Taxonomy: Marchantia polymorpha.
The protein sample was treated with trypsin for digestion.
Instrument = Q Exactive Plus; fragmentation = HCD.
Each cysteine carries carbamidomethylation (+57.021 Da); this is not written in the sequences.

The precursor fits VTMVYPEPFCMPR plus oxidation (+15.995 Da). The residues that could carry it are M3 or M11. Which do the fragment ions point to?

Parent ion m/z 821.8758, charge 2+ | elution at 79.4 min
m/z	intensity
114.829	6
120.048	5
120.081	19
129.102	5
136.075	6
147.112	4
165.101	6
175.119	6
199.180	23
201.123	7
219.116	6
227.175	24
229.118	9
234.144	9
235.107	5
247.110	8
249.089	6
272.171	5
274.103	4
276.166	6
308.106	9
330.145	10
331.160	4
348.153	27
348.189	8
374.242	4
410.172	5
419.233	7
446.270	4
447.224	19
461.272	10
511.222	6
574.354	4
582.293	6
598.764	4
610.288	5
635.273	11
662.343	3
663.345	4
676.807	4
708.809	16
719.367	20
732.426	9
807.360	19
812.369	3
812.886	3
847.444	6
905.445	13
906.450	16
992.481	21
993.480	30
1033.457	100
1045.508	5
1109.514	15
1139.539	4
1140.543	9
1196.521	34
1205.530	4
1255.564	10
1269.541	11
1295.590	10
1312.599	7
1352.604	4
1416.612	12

The fragment evidence, b3 at 348.153, y8 at 1033.457 and y9 at 1196.521, agrees with M3 but not with M11. VTM[+15.9949]VYPEPFCMPR, modified at M3.

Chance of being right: 99%
Marked peaks: [(175.119, "y1"), (272.171, "y2"), (807.360, "y6"), (1033.457, "y8"), (1196.521, "y9"), (598.764, "y9^2"), (1295.590, "y10"), (201.123, "b2"), (348.153, "b3"), (447.224, "b4"), (610.288, "b5"), (330.145, "b3-H2O"), (419.233, "a4"), (582.293, "a5"), (410.172, "internal M[+15.9949]VY"), (511.222, "internal TM[+15.9949]VY"), (120.081, "F immonium"), (136.075, "Y immonium")]
Probable second peptide in the scan: ILFCDM[+15.9949]DGTLLNSK, 2+, precursor 821.90. Ions: y1 147.112, b2 227.175, y2 234.144, y3 348.189, b3 374.242, y4 461.272, y5 574.354, y7 732.426, y8 847.444, y10 1109.514, y11 1269.541, y12 1416.612